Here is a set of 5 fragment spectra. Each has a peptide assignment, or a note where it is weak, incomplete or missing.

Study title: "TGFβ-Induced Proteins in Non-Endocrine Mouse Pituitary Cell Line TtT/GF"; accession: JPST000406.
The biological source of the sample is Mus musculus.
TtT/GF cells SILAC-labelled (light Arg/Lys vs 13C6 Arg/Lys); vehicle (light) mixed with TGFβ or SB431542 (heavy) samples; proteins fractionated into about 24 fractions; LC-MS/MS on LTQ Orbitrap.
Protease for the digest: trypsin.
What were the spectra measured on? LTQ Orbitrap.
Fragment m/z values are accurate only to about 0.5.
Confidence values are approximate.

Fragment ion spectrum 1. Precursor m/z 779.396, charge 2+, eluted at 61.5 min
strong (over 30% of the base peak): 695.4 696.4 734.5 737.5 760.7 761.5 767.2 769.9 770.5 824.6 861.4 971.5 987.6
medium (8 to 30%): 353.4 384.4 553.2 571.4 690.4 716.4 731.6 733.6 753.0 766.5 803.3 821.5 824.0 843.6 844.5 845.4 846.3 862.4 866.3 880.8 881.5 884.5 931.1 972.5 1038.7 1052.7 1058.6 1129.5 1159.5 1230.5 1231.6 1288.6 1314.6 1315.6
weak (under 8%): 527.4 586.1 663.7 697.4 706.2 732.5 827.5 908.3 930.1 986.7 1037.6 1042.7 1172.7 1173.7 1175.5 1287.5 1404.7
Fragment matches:
- y5, 527.4
- y7, 737.5
- y8, 824.6
- y9, 987.6
- y10, 1058.6
- y11, 1159.5
- b6, 571.4
- b7, 734.5
- b8, 821.5
- b12, 1175.5
- b7-H2O, 716.4
- parent-H2O^2, 770.5
Leading candidate: GLEVTAYSPLGSSDR(+6)
Confidence: very strong, 99%

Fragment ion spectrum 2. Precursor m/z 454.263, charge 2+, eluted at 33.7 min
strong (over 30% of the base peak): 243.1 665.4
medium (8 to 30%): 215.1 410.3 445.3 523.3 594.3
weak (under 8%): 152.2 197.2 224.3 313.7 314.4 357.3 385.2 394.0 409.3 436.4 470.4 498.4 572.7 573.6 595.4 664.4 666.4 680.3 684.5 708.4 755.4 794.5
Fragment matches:
- y2, 224.3
- y4, 410.3
- y5, 523.3
- y6, 594.3
- y7, 665.4
- y8, 794.5
- b2, 243.1
- b3, 314.4
- b4, 385.2
- b5, 498.4
- b7, 684.5
- b8, 755.4
- a2, 215.1
- parent-H2O^2, 445.3
- y6 iso1, 595.4
Leading candidate: LEAALGEAK(+6)
Confidence: very strong, 99%

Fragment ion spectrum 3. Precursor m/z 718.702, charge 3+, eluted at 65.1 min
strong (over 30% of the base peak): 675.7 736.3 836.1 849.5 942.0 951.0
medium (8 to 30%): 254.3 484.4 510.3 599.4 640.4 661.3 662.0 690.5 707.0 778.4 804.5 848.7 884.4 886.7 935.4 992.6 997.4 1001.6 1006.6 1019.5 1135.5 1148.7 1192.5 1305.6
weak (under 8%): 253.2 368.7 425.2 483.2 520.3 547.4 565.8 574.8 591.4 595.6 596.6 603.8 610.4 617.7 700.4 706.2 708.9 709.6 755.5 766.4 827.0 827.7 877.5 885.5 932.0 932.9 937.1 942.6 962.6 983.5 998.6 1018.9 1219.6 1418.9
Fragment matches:
- y2, 254.3
- y4, 484.4
- y5, 599.4
- y6, 736.3
- y6^2, 368.7
- y7, 849.5
- y8, 962.6
- y9, 1019.5
- y9^2, 510.3
- y10, 1148.7
- y10^2, 574.8
- y11, 1219.6
- y11^2, 610.4
- y17^2, 932.0
- b4, 520.3
- b5, 591.4
- b6, 690.5
- b7, 804.5
- b8, 935.4
- b9, 1006.6
- b10, 1135.5
- b11, 1192.5
- b12, 1305.6
- b13, 1418.9
- b14^2, 778.4
- b15^2, 836.1
- b16^2, 886.7
- b17^2, 951.0
- b18^2, 1001.6
- y10-H2O^2, 565.8
- b15-H2O^2, 827.0
- b16-H2O^2, 877.5
- b17-H2O^2, 942.0
- b18-H2O^2, 992.6
- y12^2 or y18^3, 675.7
Leading candidate: ER(+6)VEAVNMAEGIIHDTETK(+6)
Confidence: very strong, 98%

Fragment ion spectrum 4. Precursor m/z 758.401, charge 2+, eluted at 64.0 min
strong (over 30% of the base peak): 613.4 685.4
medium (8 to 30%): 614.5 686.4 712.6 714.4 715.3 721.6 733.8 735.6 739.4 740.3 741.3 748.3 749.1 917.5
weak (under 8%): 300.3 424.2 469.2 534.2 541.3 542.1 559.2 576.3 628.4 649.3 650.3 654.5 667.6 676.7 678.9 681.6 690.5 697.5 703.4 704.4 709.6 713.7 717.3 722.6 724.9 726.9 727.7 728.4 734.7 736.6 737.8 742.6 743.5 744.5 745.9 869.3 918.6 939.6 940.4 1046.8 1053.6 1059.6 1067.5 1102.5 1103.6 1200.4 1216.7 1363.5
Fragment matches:
- y5, 654.5
- y7, 869.3
- y8, 940.4
- y9, 1053.6
- y10, 1216.7
- b3, 300.3
- b5, 576.3
- b5-NH3, 559.2
Leading candidate: NNAYLAQSPQLYK(+6)
Confidence: moderate, 80%
Next best: none of these (very weak, 20%)

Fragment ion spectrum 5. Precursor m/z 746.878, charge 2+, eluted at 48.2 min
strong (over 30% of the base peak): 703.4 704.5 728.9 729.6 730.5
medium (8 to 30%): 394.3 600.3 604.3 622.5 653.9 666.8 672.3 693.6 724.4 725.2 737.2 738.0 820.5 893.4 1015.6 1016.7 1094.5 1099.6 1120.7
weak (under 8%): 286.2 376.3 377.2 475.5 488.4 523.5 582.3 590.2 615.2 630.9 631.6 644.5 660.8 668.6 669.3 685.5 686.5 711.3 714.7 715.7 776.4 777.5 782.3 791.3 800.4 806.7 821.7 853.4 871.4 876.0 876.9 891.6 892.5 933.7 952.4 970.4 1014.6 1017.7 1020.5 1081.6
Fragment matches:
- y4, 394.3
- y6, 622.5
- y7, 693.6
- y8, 806.7
- y9, 893.4
- y12, 1120.7
- y14^2, 653.9
- b7, 600.3
- b9, 800.4
- b10, 871.4
- b12, 1099.6
- y4-H2O, 376.3
- y4-NH3, 377.2
- y6-H2O, 604.3
- b7-H2O, 582.3
- b8-H2O, 669.3
- b9-H2O, 782.3
- b12-H2O, 1081.6
Leading candidate: DAGEGGLSLAVEGPSK(+6)
Confidence: very strong, 99%